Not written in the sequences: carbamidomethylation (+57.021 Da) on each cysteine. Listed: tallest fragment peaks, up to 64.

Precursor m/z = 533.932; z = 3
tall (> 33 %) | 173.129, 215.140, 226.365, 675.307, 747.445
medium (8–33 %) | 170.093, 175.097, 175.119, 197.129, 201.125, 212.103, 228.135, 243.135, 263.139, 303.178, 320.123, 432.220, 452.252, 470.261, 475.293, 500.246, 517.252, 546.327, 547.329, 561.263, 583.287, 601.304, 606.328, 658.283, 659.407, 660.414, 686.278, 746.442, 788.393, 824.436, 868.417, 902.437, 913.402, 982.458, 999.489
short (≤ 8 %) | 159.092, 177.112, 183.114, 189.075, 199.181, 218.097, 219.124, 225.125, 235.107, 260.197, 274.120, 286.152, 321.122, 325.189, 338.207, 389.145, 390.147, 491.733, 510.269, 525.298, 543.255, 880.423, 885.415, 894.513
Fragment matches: 175.12 y1+ | 215.14 a2+ | 225.13 b2-H2O+ | 243.14 b2+ | 286.15 y2-NH3+ | 303.18 y2+ | 325.19 int PNL | 338.21 b3-H2O+ | 432.22 y3+ | 452.25 b4-H2O+ | 470.26 b4+ | 491.73 y8-NH3++ | 500.25 y8++ | 543.26 y4-H2O+ | 561.26 y4+ | 583.29 b5-H2O+ | 601.30 b5+ | 658.28 y5-NH3+ | 675.31 y5+ | 788.39 y6+ | 885.42 y7-NH3+ | 902.44 y7+ | 982.46 y8-NH3+ | 999.49 y8+
Suggested sequence: EILNMPNLNEEQR [high, 99%]
Modified residues: none; Chemical formula: C66H110N20O24S; Calculated monoisotopic mass: 1598.7723 Da; Intensity explained: 34%; Bonds covered: 10 of 12; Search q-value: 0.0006; Protein's organism: Staphylococcus aureus; Neutral mass: 1598.774 Da; Specificity: one end was not made by the enzyme; Order not shown by the fragments: E1-I2, L3-N4

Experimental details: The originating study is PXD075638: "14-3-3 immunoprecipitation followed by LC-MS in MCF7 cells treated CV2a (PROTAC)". The sample was sourced from Homo sapiens. Conditions of this sample: strain: MCF7; material: cells; extract: pan-14-3-3 immunoprecipitation. The digesting enzyme was trypsin. Acquisition details: instrument Orbitrap Exploris 480, fragmentation HCD.